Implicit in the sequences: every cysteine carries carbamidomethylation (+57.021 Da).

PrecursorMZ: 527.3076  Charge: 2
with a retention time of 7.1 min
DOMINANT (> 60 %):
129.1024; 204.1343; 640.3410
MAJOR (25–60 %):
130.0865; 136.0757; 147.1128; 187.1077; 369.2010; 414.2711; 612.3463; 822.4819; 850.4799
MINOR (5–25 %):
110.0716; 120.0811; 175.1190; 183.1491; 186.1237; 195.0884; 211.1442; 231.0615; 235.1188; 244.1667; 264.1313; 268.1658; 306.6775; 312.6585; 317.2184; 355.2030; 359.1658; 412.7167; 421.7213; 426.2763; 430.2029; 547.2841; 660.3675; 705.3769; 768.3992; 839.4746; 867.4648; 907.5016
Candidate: SDRAPIPIGK - 99%
Mods: none; Theoretical neutral mass: 1052.5978 Da; Explained intensity: 74%; Backbone bonds with an ion: 8 of 9; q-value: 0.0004; Taxon: Brachypodium distachyon; Observed mass: 1052.601 Da
What each peak is: 129.1024 = y1-18, 130.0865 = y1-17, 147.1128 = y1, 183.1491 = internal PI-28, 186.1237 = y2-18, 187.1077 = y2-17, 204.1343 = y2, 211.1442 = internal PI, 264.1313 = b5^2+, 268.1658 = internal PIG, 317.2184 = y3, 359.1658 = b3, 369.2010 = b7^2+, 414.2711 = y4, 426.2763 = y8^2+, 430.2029 = b4, 612.3463 = a6, 640.3410 = b6, 822.4819 = a8, 850.4799 = b8, 907.5016 = b9

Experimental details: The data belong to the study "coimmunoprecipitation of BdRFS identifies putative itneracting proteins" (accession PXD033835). The sample is from Brachypodium distachyon. The sample: material: leaf; health: healthy; extract: co-immunoprecipitation eluate, in-gel trypsin digest. Proteins were subjected to digestion with trypsin. Fragmentation was carried out by HCD, with Q Exactive HF as the instrument.